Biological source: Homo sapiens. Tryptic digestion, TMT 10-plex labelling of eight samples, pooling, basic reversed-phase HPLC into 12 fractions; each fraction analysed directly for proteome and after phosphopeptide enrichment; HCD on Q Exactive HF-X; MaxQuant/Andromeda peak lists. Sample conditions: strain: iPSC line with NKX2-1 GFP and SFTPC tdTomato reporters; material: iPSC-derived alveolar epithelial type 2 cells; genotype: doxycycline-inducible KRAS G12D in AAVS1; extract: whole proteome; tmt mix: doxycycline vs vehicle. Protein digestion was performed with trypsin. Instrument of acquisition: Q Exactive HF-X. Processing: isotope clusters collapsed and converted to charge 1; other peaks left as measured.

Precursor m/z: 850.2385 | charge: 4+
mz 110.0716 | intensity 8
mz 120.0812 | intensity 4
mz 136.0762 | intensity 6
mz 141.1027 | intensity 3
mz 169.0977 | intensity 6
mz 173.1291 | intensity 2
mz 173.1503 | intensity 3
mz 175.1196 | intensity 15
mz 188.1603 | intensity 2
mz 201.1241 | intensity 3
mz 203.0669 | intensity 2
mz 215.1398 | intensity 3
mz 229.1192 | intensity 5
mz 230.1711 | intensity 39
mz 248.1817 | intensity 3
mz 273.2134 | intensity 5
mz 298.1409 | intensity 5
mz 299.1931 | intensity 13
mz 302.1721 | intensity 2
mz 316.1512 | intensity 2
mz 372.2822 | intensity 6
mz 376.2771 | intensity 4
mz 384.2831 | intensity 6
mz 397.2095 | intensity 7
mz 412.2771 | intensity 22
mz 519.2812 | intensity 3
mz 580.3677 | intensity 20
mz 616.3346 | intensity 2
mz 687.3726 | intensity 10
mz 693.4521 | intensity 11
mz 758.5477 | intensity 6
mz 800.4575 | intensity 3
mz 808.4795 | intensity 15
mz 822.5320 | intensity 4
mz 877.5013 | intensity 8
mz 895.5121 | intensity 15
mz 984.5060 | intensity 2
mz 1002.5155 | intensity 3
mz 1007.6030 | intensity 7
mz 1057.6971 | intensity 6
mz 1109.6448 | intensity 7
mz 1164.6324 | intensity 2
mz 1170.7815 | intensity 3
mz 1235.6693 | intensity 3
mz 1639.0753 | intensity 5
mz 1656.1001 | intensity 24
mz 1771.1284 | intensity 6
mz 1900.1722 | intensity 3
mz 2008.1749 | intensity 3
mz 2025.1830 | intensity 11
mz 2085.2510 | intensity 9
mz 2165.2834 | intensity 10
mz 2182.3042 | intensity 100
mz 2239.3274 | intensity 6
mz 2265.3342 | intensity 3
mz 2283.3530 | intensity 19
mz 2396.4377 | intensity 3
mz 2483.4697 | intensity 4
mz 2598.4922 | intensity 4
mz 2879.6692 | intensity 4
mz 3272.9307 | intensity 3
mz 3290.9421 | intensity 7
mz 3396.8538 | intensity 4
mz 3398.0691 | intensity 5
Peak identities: -
Peptide: unidentified